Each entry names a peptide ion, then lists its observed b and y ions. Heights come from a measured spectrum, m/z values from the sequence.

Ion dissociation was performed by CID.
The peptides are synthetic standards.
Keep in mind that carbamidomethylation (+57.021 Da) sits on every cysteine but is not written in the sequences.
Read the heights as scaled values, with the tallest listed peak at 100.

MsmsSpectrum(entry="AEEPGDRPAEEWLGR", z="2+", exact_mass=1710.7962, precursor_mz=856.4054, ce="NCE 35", data=[(330.1296, 1, "b(3)"), (345.2245, 2, "y(3)"), (427.1823, 1, "b(4)"), (462.2145, 1, "b(9)++"), (479.2431, 1, "y(8)++"), (484.2038, 1, "b(5)"), (531.3038, 15, "y(4)"), (557.2936, 55, "y(9)++"), (599.2308, 1, "b(6)"), (614.8071, 2, "y(10)++"), (643.3178, 3, "y(11)++"), (660.3464, 12, "y(5)"), (684.2968, 3, "b(12)++"), (691.8442, 100, "y(12)++"), (740.8388, 2, "b(13)++"), (756.3655, 48, "y(13)++"), (769.3495, 2, "b(14)++"), (789.3890, 10, "y(6)"), (860.4261, 2, "y(7)"), (923.4218, 1, "b(9)"), (957.4789, 20, "y(8)"), (1052.4644, 11, "b(10)"), (1113.5800, 2, "y(9)"), (1181.5070, 11, "b(11)"), (1285.6284, 1, "y(11)"), (1367.5862, 3, "b(12)"), (1382.6812, 1, "y(12)"), (1480.6703, 2, "b(13)"), (1511.7238, 1, "y(13)"), (1537.6918, 4, "b(14)")])

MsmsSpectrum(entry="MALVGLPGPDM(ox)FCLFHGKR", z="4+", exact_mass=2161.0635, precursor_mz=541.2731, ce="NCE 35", data=[(152.1106, 1, "y(2)++"), (175.1190, 1, "y(1)"), (203.0849, 1, "b(2)"), (215.4591, 1, "y(5)+++"), (249.1508, 1, "y(4)++"), (253.1538, 1, "y(6)+++"), (303.2139, 1, "y(2)"), (306.4973, 1, "y(7)+++"), (316.1689, 1, "b(3)"), (322.6850, 1, "y(5)++"), (355.5201, 1, "y(8)+++"), (360.2354, 1, "y(3)"), (379.2270, 1, "y(6)++"), (404.5319, 1, "y(9)+++"), (415.2374, 1, "b(4)"), (442.8742, 1, "y(10)+++"), (459.2423, 1, "y(7)++"), (472.2588, 4, "b(5)"), (475.2252, 10, "y(11)+++"), (494.2323, 1, "y(12)+++"), (497.2943, 1, "y(4)"), (526.5833, 100, "y(13)+++"), (532.7766, 4, "y(8)++"), (564.2780, 1, "y(14)+++"), (583.2851, 3, "y(15)+++"), (585.3429, 13, "b(6)"), (606.2943, 1, "y(9)++"), (616.3079, 3, "y(16)+++"), (644.3627, 1, "y(5)"), (654.0026, 5, "y(17)+++"), (663.3245, 1, "b(18)+++"), (663.8077, 1, "y(10)++"), (677.6816, 2, "y(18)+++"), (682.3956, 1, "b(7)"), (712.3341, 9, "y(11)++"), (739.4171, 1, "b(8)"), (740.8448, 4, "y(12)++"), (757.4468, 1, "y(6)"), (789.3712, 17, "y(13)++"), (836.4698, 1, "b(9)"), (845.9133, 1, "y(14)++"), (874.4240, 1, "y(15)++"), (917.4774, 1, "y(7)"), (923.9582, 1, "y(16)++"), (930.4357, 1, "b(17)++"), (951.4968, 1, "b(10)"), (980.5002, 1, "y(17)++"), (1064.5458, 1, "y(8)"), (1098.5322, 1, "b(11)")])

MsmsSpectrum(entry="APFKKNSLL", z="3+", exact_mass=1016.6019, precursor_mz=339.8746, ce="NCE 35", data=[(132.1019, 6, "y(1)"), (169.0972, 3, "b(2)"), (222.6339, 1, "b(4)++"), (245.1860, 1, "y(2)"), (286.6814, 4, "b(5)++"), (316.1656, 59, "b(3)"), (343.7029, 1, "b(6)++"), (351.7291, 1, "y(6)++"), (387.2189, 1, "b(7)++"), (425.2633, 39, "y(7)++"), (443.7609, 18, "b(8)++"), (444.2605, 11, "b(4)"), (446.2609, 1, "y(4)"), (473.7896, 100, "y(8)++"), (572.3555, 1, "b(5)"), (574.3559, 1, "y(5)"), (686.3984, 1, "b(6)"), (702.4509, 1, "y(6)"), (773.4304, 1, "b(7)"), (849.5193, 1, "y(7)")])

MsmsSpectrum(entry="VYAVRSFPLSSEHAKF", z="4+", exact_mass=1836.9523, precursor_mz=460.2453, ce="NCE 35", data=[(166.0863, 1, "y(1)"), (168.0973, 1, "y(4)+++"), (183.1128, 1, "y(3)++"), (211.1115, 1, "y(5)+++"), (251.6423, 1, "y(4)++"), (263.1390, 5, "b(2)"), (269.1328, 1, "y(7)+++"), (294.1812, 1, "y(2)"), (295.1765, 1, "b(5)++"), (306.8275, 1, "y(8)+++"), (316.1635, 1, "y(5)++"), (334.1761, 1, "b(3)"), (338.6925, 1, "b(6)++"), (339.1784, 2, "y(9)+++"), (359.6796, 1, "y(6)++"), (365.2183, 1, "y(3)"), (388.2012, 1, "y(10)+++"), (403.1956, 1, "y(7)++"), (412.2267, 2, "b(7)++"), (417.2119, 1, "y(11)+++"), (433.2445, 1, "b(4)"), (469.2456, 1, "y(12)+++"), (502.2684, 5, "y(13)+++"), (502.2773, 5, "y(4)"), (508.2640, 8, "y(9)++"), (515.6000, 1, "b(14)+++"), (517.2951, 1, "b(9)++"), (525.9474, 100, "y(14)+++"), (558.2984, 3, "b(15)+++"), (580.3019, 35, "y(15)+++"), (581.7982, 1, "y(10)++"), (589.3456, 1, "b(5)"), (604.3271, 1, "b(11)++"), (625.3142, 1, "y(11)++"), (631.3198, 1, "y(5)"), (676.3777, 1, "b(6)"), (703.3647, 1, "y(12)++"), (718.3519, 1, "y(6)"), (737.3779, 1, "b(13)++"), (788.4175, 1, "y(14)++"), (805.3839, 1, "y(7)"), (823.4461, 1, "b(7)"), (918.4680, 1, "y(8)"), (920.4988, 1, "b(8)"), (1015.5208, 1, "y(9)")])